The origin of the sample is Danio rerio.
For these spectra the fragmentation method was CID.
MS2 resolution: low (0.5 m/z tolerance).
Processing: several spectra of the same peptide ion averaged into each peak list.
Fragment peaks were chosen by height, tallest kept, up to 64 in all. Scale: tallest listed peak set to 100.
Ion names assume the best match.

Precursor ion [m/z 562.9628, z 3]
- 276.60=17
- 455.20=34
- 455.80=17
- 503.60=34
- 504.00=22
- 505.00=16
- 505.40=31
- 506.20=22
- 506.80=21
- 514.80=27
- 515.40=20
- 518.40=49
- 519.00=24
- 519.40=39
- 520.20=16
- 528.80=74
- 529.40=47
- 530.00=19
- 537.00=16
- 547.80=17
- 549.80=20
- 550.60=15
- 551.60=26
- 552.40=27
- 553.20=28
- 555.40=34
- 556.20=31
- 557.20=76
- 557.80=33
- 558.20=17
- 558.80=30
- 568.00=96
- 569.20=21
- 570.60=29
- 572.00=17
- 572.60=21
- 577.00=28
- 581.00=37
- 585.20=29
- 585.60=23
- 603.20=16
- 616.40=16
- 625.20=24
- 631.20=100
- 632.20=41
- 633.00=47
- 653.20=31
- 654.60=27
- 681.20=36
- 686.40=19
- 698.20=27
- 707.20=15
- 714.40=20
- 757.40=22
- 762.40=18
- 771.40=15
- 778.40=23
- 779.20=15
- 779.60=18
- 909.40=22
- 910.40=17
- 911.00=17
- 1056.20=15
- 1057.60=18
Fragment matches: y4 (518.40), y5 (631.20), y6 (778.40), y8++ (503.60), y9++ (568.00), b4 (553.20), b5 (681.20), b7 (909.40), b7++ (455.20), b8++ (528.80), b9++ (585.20), b11++ (714.40), p-H2O+++ (557.20), y5 isotope (632.20)
Possible identities:
1) YLYLQNNFIEEIK | 0.99
PTMs: none; Elemental formula: C80H119N17O23; Theoretical neutral mass: 1685.8665 Da; Intensity explained: 36%